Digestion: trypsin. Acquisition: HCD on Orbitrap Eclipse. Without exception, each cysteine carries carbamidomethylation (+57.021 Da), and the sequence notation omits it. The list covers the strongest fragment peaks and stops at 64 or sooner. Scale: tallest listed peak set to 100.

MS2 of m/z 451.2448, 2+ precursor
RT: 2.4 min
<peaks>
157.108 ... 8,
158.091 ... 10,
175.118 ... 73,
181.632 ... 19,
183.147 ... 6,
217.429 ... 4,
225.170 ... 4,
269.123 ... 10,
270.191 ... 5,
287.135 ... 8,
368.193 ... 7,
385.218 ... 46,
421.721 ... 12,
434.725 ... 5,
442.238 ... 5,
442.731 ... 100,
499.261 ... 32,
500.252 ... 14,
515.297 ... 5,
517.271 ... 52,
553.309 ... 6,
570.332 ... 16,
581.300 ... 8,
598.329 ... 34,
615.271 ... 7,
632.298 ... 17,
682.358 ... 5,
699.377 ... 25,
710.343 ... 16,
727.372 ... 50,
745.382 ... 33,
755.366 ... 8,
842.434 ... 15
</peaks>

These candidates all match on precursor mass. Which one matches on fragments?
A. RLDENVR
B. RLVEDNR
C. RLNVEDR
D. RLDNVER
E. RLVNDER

Option: D; peptide: RLDNVER. A count of matched b and y ions gives 7 for A, 5 for B, 5 for C, 9 for D and 6 for E.

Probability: 99%
Peaks accounted for: 175.118 is y1; 517.271 is y4; 632.298 is y5; 745.382 is y6; 270.191 is b2; 385.218 is b3; 499.261 is b4; 598.329 is b5; 727.372 is b6; 157.108 is y1-H2O; 158.091 is y1-NH3; 287.135 is y2-NH3; 615.271 is y5-NH3; 368.193 is b3-NH3; 581.300 is b5-NH3; 710.343 is b6-NH3; 570.332 is a5; 699.377 is a6; 442.238 is prec-H2O²⁺; 442.731 is prec-NH3²⁺